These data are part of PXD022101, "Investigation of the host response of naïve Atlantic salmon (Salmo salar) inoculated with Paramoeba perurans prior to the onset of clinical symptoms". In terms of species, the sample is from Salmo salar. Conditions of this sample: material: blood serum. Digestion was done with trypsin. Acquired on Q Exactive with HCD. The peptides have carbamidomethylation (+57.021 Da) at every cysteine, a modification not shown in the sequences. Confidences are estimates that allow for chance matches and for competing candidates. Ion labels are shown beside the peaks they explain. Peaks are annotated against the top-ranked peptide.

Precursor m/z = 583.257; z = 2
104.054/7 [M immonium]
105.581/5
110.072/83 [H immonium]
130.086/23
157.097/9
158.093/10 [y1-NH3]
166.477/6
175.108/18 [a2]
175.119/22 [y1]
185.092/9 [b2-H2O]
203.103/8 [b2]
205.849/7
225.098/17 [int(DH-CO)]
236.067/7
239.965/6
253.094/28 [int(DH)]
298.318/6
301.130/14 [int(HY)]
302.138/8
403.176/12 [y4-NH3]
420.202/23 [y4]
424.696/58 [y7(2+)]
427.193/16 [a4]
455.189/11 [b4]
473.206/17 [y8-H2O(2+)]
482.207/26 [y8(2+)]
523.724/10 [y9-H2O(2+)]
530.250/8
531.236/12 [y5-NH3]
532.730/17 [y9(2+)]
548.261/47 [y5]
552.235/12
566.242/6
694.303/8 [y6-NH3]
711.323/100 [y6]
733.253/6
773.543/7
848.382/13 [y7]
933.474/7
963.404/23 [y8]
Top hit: TTDHYQGGMR (prob. 0.99)
Modified residues: none | Chemical formula: C47H72N16O17S | Theoretical neutral mass: 1164.4982 Da | Intensity explained: 83% | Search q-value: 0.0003 | Protein: ferroxidase (cp, A0A1S3KL83) | Location: 755-764 | Species: Salmo salar | Order not shown by the fragments: G7-M9